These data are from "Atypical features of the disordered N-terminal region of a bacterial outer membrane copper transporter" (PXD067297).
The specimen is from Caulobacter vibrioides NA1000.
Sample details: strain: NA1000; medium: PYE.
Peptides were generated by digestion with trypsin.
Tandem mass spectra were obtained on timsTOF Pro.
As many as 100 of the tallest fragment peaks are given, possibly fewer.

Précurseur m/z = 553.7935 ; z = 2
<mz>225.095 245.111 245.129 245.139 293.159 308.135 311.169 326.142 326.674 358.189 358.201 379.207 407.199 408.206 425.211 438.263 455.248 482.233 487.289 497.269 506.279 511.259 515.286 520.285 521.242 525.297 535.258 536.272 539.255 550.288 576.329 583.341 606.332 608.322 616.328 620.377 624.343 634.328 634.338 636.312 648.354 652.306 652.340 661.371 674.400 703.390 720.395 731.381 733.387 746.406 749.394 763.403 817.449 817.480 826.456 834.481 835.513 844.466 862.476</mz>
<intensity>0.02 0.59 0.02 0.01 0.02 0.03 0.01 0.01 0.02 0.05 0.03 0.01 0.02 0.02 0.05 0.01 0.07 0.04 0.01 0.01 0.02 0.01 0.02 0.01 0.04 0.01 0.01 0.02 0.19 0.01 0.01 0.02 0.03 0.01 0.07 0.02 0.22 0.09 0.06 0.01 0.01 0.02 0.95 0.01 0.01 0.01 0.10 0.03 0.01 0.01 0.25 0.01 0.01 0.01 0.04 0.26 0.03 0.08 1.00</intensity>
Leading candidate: HSTVGGLPLPE, probability 0.99
Formula: C49H79N13O16
Mass error: -3.9 ppm
Explained intensity: 83%
Bonds covered: 8 of 10
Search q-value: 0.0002
Organism: Caulobacter vibrioides
Precursor neutral mass: 1105.572 Da
Stretches of unproven order: H1-S2, P10-E11
Labelled peaks: b(9) 862.476, b(7) 652.340, y(2) 245.111, a(9) 834.481, b(8) 749.394, a(7) 624.343, b(6) 539.255, b(7)-H2O 634.328, b(9)-H2O 844.466, y(4) 455.248, b(4) 425.211, b(6)-H2O 521.242, b(5) 482.233, b(8)-H2O 731.381, y(3) 358.201, b(3)-H2O 308.135, b(2) 225.095, b(7)^2 326.674, b(4)-H2O 407.199, b(3) 326.142, a(6) 511.259